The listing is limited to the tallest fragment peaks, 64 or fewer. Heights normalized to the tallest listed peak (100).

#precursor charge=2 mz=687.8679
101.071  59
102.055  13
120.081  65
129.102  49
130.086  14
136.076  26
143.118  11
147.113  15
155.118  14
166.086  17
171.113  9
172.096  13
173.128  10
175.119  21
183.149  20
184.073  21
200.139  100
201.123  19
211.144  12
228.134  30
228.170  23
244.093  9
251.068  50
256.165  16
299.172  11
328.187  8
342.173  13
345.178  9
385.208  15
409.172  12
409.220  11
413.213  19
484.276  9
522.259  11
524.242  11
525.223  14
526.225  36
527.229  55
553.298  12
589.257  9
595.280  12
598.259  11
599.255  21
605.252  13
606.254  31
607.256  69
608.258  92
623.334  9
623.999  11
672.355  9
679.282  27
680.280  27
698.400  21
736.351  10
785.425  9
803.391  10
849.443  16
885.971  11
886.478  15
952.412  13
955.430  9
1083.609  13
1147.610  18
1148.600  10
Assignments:
101.071 a1
129.102 y1-18
130.086 y1-17
147.113 y1
200.139 a2
228.134 b2
299.172 internal-NAL
328.187 internal-LDV
342.173 b3
345.178 y3-64
409.172 y3
413.213 b4
522.259 y4
672.355 y6-64
736.351 y6
849.443 y7
1083.609 y10-64
1147.610 y10
Proposed sequence: (+57.02)-AVNALLDVIM(+15.99)DK
Certainty: 70%
Neutral mass: 1373.721 Da

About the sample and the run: Taxon: Chlorella vulgaris. The study compares protein extraction from the green alga Chlorella vulgaris by classical microwave treatment and by a self-developed spark discharge (plasma), and looks at protein modifications to judge which method is gentler. Proteins were recovered from the supernatant and the pellet, processed either directly after treatment or after 2 h incubation on ice. Recorded for this sample: material: whole cells; treatment: spark discharge; extract: pellet; time: directly processed. For digestion, trypsin was used. Acquired on Q Exactive with HCD.